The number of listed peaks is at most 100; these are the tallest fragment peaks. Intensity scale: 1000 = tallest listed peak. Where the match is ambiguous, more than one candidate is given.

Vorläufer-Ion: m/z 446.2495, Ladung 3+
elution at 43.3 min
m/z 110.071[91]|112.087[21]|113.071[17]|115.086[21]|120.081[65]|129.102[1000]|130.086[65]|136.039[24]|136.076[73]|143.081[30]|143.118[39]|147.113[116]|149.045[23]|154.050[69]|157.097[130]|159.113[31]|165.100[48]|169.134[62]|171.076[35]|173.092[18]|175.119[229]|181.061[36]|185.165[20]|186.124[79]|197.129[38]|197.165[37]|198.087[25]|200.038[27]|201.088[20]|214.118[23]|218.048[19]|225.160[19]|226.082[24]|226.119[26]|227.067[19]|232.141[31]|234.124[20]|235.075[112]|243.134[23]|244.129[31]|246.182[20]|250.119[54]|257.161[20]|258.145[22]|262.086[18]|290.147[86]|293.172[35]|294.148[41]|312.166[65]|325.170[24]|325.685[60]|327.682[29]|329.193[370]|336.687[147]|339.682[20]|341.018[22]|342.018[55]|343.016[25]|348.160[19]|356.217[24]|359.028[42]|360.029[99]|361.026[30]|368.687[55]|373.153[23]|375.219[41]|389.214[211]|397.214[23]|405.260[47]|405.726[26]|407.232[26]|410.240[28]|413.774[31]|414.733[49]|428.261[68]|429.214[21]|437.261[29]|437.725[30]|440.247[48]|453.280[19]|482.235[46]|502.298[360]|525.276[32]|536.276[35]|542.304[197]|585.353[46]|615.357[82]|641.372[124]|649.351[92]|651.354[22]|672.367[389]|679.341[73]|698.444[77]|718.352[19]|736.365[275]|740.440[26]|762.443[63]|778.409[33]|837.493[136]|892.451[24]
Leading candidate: QDAGKPVVNVPGR
Probability correct: 99%
Also possible: n/a
Modified residues: none
Elemental formula: C57H97N19O18
Explained intensity: 28%
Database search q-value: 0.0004
Protein match: Protein-glutamate methylesterase/protein-glutamine glutaminase (cheB, A0A857DMB8)
Position in protein: 167-179
Organism: Dehalobacter restrictus
Neutral mass: 1335.727 Da
Stretches of unproven order: Q1-K5
Ions assigned: 112.087 -> imm R-NH3; 165.100 -> y3^2; 175.119 -> y1; 226.082 -> b2-H2O; 227.067 -> b2-NH3; 232.141 -> y2; 257.161 -> internal AGK; 290.147 -> b6-H2O^2; 312.166 -> y3-NH3; 329.193 -> y3; 339.682 -> b7-H2O^2; 389.214 -> b8-H2O^2; 410.240 -> internal PVVN; 428.261 -> y4; 440.247 -> prec-H2O^3; 482.235 -> b5-H2O; 525.276 -> y5-NH3; 542.304 -> y5; 641.372 -> y6; 679.341 -> b7-NH3; 740.440 -> y7; 778.409 -> b8-NH3; 837.493 -> y8; 892.451 -> b9-NH3

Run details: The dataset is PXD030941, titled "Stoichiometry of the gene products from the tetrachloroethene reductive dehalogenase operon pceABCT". Biological source: Dehalobacter restrictus. Proteolysis: trypsin. The peptide ions were fragmented by HCD; the mass spectrometer was Orbitrap Exploris 480.